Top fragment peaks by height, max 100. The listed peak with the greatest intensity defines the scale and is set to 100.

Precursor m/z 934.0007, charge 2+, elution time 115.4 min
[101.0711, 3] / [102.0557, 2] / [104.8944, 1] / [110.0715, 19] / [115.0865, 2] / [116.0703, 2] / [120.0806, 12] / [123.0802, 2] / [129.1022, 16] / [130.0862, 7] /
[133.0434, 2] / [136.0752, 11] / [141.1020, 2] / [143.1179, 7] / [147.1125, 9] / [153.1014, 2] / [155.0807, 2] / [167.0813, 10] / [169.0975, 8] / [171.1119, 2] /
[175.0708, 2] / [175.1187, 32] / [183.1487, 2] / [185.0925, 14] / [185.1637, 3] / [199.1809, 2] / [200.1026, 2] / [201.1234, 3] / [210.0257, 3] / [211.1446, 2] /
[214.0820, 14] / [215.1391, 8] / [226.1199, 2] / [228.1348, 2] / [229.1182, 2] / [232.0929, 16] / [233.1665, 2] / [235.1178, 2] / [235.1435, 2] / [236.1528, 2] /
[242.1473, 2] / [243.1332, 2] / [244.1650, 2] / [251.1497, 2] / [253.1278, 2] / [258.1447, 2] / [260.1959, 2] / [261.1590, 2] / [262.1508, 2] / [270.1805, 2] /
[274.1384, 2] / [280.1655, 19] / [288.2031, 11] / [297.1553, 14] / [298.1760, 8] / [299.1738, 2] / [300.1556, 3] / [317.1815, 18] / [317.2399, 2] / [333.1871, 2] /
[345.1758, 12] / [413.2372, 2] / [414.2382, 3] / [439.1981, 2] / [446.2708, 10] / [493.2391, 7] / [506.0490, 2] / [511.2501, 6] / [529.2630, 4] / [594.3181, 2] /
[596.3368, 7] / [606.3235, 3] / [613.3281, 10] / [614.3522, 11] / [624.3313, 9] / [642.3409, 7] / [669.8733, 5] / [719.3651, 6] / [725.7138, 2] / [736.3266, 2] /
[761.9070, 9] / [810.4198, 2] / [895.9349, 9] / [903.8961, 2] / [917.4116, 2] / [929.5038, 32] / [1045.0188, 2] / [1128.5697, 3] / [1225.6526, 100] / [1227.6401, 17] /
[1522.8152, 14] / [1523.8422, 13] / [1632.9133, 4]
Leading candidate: SSGLPSIPAQPISADIASR
Probability: 0.99
Mods: none; Monoisotopic mass: 1865.9847 Da; Bond coverage: 11 of 18; Taxon: Homo sapiens; Measured neutral mass: 1865.987 Da
Fragment matches: 101.07 (Q immonium); 141.10 (int PA-CO); 143.12 (int GL-CO); 167.08 (int PS-H2O); 169.10 (int PA); 171.11 (int GL); 175.07 (b2+); 175.12 (y1+); 183.15 (int LP-CO); 185.09 (int PS); 200.10 (int AQ); 201.12 (int SI); 211.14 (int LP); 214.08 (b3-H2O+); 226.12 (int QP); 229.12 (int DI); 232.09 (b3+); 258.14 (int SGL); 262.15 (y2+); 280.17 (int LPS-H2O); 297.16 (int PAQ); 298.18 (int LPS); 300.16 (int ADI); 317.18 (a4+); 333.19 (y3+); 345.18 (b4+); 446.27 (y4+); 511.25 (b6-H2O+); 529.26 (b6+); 613.33 (y12++); 614.35 (a7+); 624.33 (b7-H2O+); 642.34 (b7+); 669.87 (y13++); 719.37 (y7+); 761.91 (y15++); 929.50 (y9+); 1225.65 (y12+); 1522.82 (y15+)

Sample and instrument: Material from Homo sapiens was analysed. Experimental condition: strain: primary erythroid progenitor (CFU-E) cells; material: whole cell lysate; clinical group: healthy donor; treatment: unstimulated, growth factor deprived; method: label-free LC-MS/MS, Q Exactive. Tandem mass spectra were obtained by HCD.